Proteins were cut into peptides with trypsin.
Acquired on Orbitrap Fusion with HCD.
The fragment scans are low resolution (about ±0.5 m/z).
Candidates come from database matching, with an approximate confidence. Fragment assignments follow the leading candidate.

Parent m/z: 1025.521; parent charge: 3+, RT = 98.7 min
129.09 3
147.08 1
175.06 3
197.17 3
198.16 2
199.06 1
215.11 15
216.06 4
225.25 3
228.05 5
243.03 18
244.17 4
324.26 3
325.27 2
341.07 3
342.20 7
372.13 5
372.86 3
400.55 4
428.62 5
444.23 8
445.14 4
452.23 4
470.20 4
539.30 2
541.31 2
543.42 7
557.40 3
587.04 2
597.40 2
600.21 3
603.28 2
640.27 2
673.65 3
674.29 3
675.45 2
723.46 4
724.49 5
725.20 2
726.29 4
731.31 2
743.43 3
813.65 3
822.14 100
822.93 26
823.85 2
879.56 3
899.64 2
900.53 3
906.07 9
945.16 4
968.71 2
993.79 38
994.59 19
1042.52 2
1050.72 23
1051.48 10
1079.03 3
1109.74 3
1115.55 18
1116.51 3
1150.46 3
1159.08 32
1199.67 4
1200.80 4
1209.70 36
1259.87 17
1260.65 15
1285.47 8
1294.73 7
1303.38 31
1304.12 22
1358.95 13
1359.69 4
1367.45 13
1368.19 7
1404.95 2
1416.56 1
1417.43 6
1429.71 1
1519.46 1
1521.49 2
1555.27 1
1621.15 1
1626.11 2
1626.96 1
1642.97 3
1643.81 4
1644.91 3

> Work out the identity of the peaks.
175.06: y1
215.11: a2
243.03: b2
342.20: b3
372.13: y6++
444.23: y3
452.23: b4-H2O
470.20: b4
539.30: b5-H2O
541.31: y4-H2O
543.42: y9++
557.40: b5
640.27: b6-H2O
726.29: y6-NH3
743.43: y6
822.14: y14++
879.56: y15++
906.07: y24-H2O+++ or y24-NH3+++
993.79: y17++
1050.72: y18++ or b19-H2O++
1115.55: y19++
1159.08: y20++
1259.87: y22++
1303.38: y23++
1358.95: y24-NH3++
1367.45: y24++
1642.97: y14

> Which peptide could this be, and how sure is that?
{"ELVQSTTSENPMDPVTFIQTLPSDLRR": "confident"}

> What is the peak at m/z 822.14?
The peak at m/z 822.14 comes from y14++, that is, the last 14 residues (PVTFIQTLPSDLRR), charge 2+.

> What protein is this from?
E3 ubiquitin-protein ligase HUWE1 (LOC108704466, A0A8J1LIZ5), residues 3089 to 3115.

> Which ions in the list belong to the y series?
y1, y3, y6, y9, y14, y15, y17, y19, y20, y22, y23 and y24.